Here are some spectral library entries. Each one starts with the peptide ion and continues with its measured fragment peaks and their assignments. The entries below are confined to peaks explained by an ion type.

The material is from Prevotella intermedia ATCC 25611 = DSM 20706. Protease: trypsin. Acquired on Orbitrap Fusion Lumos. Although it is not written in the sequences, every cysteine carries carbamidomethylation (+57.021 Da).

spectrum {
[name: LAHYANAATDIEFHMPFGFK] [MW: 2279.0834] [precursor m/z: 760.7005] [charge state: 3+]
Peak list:
110.0708   96.68 "immonium H"
120.0804   55.85 "immonium F"
129.1018   44.15 "y1-H2O+"
130.0858   23.89 "y1-NH3+"
136.0753   55.88 "immonium Y"
147.1125   44.83 "y1+"
257.1248   13.35 "int. ANA"
304.1775   13.11 "b3-H2O+"
322.1870   59.72 "b3+"
349.1497   9.50 "int. YAN"
351.2025   16.29 "y3+"
432.2167   24.59 "y7++"
485.2501   23.85 "b4+"
505.7490   11.98 "y8++"
595.3230   100.00 "y5+"
699.3283   25.24 "y18+++"
726.3646   45.26 "y6+"
741.3701   29.32 "b7+"
863.4253   29.82 "y7+"
898.4294   20.05 "y16++"
1010.4843   32.74 "y8+"
1028.4745   36.39 "b10+"
1139.5341   31.06 "y9+"
1141.5747   14.95 "b11+"
1367.6490   24.78 "y11+"
1468.6838   13.70 "y12+"
1469.6892   15.24 "y12+ isotope"
}
Certainty: 0.99

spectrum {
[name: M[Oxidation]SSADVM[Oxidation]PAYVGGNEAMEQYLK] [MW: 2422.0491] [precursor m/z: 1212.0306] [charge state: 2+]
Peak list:
147.1125   6.51 "y1+"
169.0968   4.59 "int. PA"
207.0795   4.46 "a2+"
217.0640   8.27 "b2-H2O+"
235.0746   30.10 "b2+"
245.0953   5.92 "int. M[Oxidation]P"
247.1109   7.54 "int. VM[Oxidation]"
258.1085   4.73 "b3-CH4SO+"
260.1969   7.46 "y2+"
274.1035   6.27 "int. SAD"
286.1401   5.51 "int. ADV"
304.0963   9.12 "b3-H2O+"
316.1322   5.97 "int. M[Oxidation]PA"
322.1067   6.39 "b3+"
332.1606   9.39 "int. PAY"
361.1353   5.59 "int. SSAD"
362.1384   11.16 "int. DVM[Oxidation]"
373.1721   4.17 "int. SADV"
375.1335   10.65 "b4-H2O+"
389.1494   5.91 "int. MEQ"
393.1437   5.83 "b4+"
423.2606   13.29 "y3+"
431.2293   6.33 "int. PAYV"
433.1751   7.18 "int. ADVM[Oxidation]"
444.1728   5.30 "b5-CH4SO+"
479.1967   6.94 "int. M[Oxidation]PAY"
490.1606   20.37 "b5-H2O+"
508.1711   36.94 "b5+"
533.3084   3.90 "y4-H2O+"
534.2936   6.62 "y4-NH3+"
543.2405   10.46 "b6-CH4SO+"
551.3195   18.07 "y4+"
579.2458   10.91 "a6+"
589.2293   20.90 "b6-H2O+"
607.2399   23.68 "b6+"
680.3619   19.21 "y5+"
690.2762   20.41 "b7-CH4SO+"
726.2824   4.44 "a7+"
736.2645   10.69 "b7-H2O+"
754.2750   17.63 "b7+"
811.4028   19.75 "y6+"
835.3981   4.19 "y15++"
835.9007   4.86 "y15++ isotope"
858.3661   4.61 "b9-CH4SO+"
882.4398   20.26 "y7+"
922.3632   3.94 "b9+"
1011.4810   8.67 "y8+"
1021.4297   4.84 "b10-CH4SO+"
1085.4292   4.00 "b10+"
1125.5240   6.42 "y9+"
1182.5461   16.17 "y10+"
1222.5457   5.16 "y11-NH3+"
1239.5675   83.15 "y11+"
1338.6357   45.29 "y12+"
1501.6995   29.25 "y13+"
1572.7361   7.89 "y14+"
1651.7787   5.15 "y15-H2O+"
1652.7687   9.35 "y15-NH3+"
1669.7894   100.00 "y15+"
1752.8275   14.14 "y16-CH4SO+"
1816.8221   11.09 "y16+"
}
Certainty: 0.99

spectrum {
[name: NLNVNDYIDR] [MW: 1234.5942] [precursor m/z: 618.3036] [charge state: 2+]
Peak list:
86.0961   13.51 "immonium L/I"
87.0550   7.18 "a1+"
88.0390   9.93 "immonium D"
136.0755   3.07 "immonium Y"
157.1079   1.03 "y1-H2O+"
175.1187   27.15 "y1+"
186.1234   11.82 "int. NV-CO"
200.1392   100.00 "a2+"
210.1237   2.19 "b2-H2O+"
211.1075   9.68 "b2-NH3+"
214.1185   5.33 "int. NV"
228.1341   51.51 "b2+"
230.0770   1.08 "int. ND"
273.1191   1.70 "y2-NH3+"
290.1459   8.74 "y2+"
324.1676   2.02 "b3-H2O+"
325.1504   6.00 "b3-NH3+"
328.1617   1.21 "int. NVN"
329.1450   1.02 "int. VND"
342.1772   19.15 "b3+"
393.1404   3.50 "int. NDY"
403.2299   9.39 "y3+"
413.2481   1.40 "a4+"
424.2183   1.20 "b4-NH3+"
441.2453   4.38 "b4+"
443.1894   1.30 "int. NVND"
492.2078   1.06 "int. VNDY"
538.2619   1.08 "b5-NH3+"
566.2928   27.93 "y4+"
663.3041   1.06 "y5-H2O+"
664.2975   1.23 "y5-NH3+"
681.3199   15.45 "y5+"
777.3541   1.96 "y6-H2O+"
778.3382   5.88 "y6-NH3+"
795.3623   52.10 "y6+"
876.4172   1.05 "y7-H2O+"
877.4108   2.02 "y7-NH3+"
894.4305   32.20 "y7+"
991.4482   14.07 "y8-NH3+"
992.4496   14.48 "y8-NH3+ isotope"
1008.4730   71.44 "y8+"
}
Certainty: 0.99

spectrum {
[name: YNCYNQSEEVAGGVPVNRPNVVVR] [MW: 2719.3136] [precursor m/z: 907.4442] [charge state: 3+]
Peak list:
133.0426   11.55 "immonium C(cam)"
136.0753   36.25 "immonium Y"
175.1185   14.81 "y1+"
243.1084   2.84 "int. NQ"
250.1183   5.30 "a2+"
257.1608   2.25 "y2-NH3+"
261.0866   7.60 "b2-NH3+"
275.0804   7.26 "int. NC"
278.1132   28.10 "b2+"
296.1060   13.59 "int. CY-CO"
324.1009   6.84 "int. CY"
346.1240   1.76 "int. SEE"
406.1714   1.71 "int. YNQ"
410.1489   6.14 "a3+"
421.1174   6.51 "b3-NH3+"
438.1436   35.89 "b3+"
477.2856   2.20 "y8++"
552.1860   2.11 "int. NCYN"
566.2028   2.75 "int. CYNQ"
566.8316   3.68 "y10-NH3++"
573.2119   2.52 "a4+"
575.3455   29.76 "y10++"
584.1794   1.34 "b4-NH3+"
601.2068   2.03 "b4+"
624.8804   3.58 "y11++"
653.3906   6.59 "y12++"
681.9013   31.91 "y13++"
683.4177   9.10 "y6+"
698.2236   3.30 "b5-NH3+"
715.2492   4.31 "b5+"
717.4198   45.26 "y14++"
766.9535   33.69 "y15++"
822.4714   4.84 "y16-H2O++"
826.2816   5.49 "b6-NH3+"
831.4751   35.79 "y16++"
843.3073   3.66 "b6+"
886.9905   4.30 "y17-H2O++"
887.4905   6.69 "y17-NH3++"
895.9958   37.04 "y17++"
901.7690   1.75 "precursor-NH3+++"
930.5062   5.94 "y18-H2O++"
931.0060   7.82 "y18-NH3++"
936.5385   2.07 "y8-NH3+"
939.5120   100.00 "y18++"
994.5336   10.39 "y19-H2O++"
995.0314   28.98 "y19-NH3++"
1003.5410   35.94 "y19++"
1051.5564   2.53 "y20-H2O++"
1052.0509   18.51 "y20-NH3++"
1060.5623   88.38 "y20++"
1132.6565   19.75 "y10-NH3+"
1133.0872   2.48 "y21-H2O++"
1133.5707   4.88 "y21-NH3++"
1142.0931   51.22 "y21++"
1149.6858   3.25 "y10+"
1213.1033   1.97 "y22-H2O++"
1213.5964   7.26 "y22-NH3++"
1222.1084   33.47 "y22++"
1279.1301   2.61 "y23++"
1279.6298   4.46 "y23++ isotope"
1288.7457   1.55 "y12-NH3+"
1345.7668   3.60 "y13-NH3+"
1416.8031   3.22 "y14-NH3+"
}
Certainty: 0.99

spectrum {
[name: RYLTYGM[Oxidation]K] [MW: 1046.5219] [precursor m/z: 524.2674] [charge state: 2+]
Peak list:
84.0803   6.47 "immonium K-NH3"
86.0961   2.77 "immonium L/I"
101.1069   1.45 "immonium K"
129.1018   18.42 "y1-H2O+"
130.0859   5.71 "y1-NH3+"
136.0754   4.14 "immonium Y"
147.1124   11.38 "y1+"
230.1498   3.39 "y2-CH4SO+"
287.1714   3.20 "y3-CH4SO+"
294.1479   3.09 "y2+"
351.1695   2.69 "y3+"
377.6974   1.65 "b6++"
405.2593   1.11 "a3+"
433.2579   1.72 "b3+"
450.2337   1.44 "y4-CH4SO+"
492.2690   100.00 "precursor-CH4SO++"
515.2627   2.25 "precursor-H2O++"
534.3029   4.93 "b4+"
551.2821   1.27 "y5-CH4SO+"
669.3716   4.46 "a5+"
697.3671   3.82 "b5+"
726.3923   1.12 "a6+"
754.3878   16.13 "b6+"
827.4310   1.50 "y7-CH4SO+"
837.4224   5.95 "b7-CH4SO+"
901.4214   4.49 "b7+"
}
Certainty: 0.99